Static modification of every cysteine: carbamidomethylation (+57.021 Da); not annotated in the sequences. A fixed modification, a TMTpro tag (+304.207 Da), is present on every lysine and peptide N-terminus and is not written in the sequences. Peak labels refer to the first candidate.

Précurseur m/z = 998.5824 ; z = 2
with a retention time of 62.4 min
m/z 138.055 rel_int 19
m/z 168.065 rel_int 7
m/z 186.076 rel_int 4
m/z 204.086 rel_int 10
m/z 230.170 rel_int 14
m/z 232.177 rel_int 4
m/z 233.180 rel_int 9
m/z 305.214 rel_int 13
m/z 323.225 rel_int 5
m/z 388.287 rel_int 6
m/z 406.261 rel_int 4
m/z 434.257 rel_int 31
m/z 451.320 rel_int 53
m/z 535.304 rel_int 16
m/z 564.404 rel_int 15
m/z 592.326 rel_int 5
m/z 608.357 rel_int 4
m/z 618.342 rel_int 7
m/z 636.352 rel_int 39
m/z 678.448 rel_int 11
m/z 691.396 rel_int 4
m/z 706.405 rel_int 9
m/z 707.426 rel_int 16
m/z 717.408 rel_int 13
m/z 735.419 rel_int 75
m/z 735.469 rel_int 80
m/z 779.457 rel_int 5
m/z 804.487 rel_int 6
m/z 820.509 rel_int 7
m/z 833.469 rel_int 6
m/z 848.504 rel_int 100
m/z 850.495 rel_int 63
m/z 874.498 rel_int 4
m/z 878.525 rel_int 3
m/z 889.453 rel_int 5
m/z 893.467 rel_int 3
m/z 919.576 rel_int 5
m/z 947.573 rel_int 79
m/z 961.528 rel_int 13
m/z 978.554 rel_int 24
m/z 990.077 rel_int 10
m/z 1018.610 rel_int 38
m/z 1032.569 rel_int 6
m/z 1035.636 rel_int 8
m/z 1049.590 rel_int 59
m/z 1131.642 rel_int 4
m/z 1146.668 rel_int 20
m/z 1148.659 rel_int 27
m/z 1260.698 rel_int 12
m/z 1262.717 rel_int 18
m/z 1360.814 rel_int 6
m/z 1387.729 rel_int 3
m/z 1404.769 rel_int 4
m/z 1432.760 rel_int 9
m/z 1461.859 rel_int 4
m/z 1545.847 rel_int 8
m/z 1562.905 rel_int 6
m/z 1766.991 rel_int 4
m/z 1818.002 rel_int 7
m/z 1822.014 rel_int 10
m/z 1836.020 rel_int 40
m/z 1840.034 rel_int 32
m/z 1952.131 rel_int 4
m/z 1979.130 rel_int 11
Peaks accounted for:
  451.320 y1
  564.404 y2
  678.448 y3
  735.469 y4
  850.495 y5
  978.554 y6
  1049.590 y7
  1148.659 y8
  1360.814 y10
  1461.859 y11
  1562.905 y12
  434.257 b1
  535.304 b2
  636.352 b3
  735.419 b4
  848.504 b5
  947.573 b6
  1018.610 b7
  1146.668 b8
  1432.760 b11
  1545.847 b12
  833.469 y5-NH3
  961.528 y6-NH3
  1032.569 y7-NH3
  1131.642 y8-NH3
  618.342 b3-H2O
  717.408 b4-H2O
  406.261 a1
  608.357 a3
  707.426 a4
  820.509 a5
  919.576 a6
  1404.769 a11
  990.077 precursor-NH3++
  305.214 whole tag
Assignment: ETTVLVAQDGNIK
Match confidence: 0.99
Precursor error: +0.2 ppm
Protein match: Versican core protein (Fragments) (Vcan, Q9ERB4)
Neutral mass: 1995.150 Da
Order not shown by the fragments: none

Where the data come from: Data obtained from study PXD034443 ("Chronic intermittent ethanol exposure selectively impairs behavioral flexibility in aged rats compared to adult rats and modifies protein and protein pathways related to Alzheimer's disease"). Source species: Rattus norvegicus. Conditions of this sample: material: hippocampus; time: aged (70 weeks old at start); tmt mix: ethanol gavage and water gavage rats; fraction: 24. The proteins were cleaved with trypsin. Run on Q Exactive HF.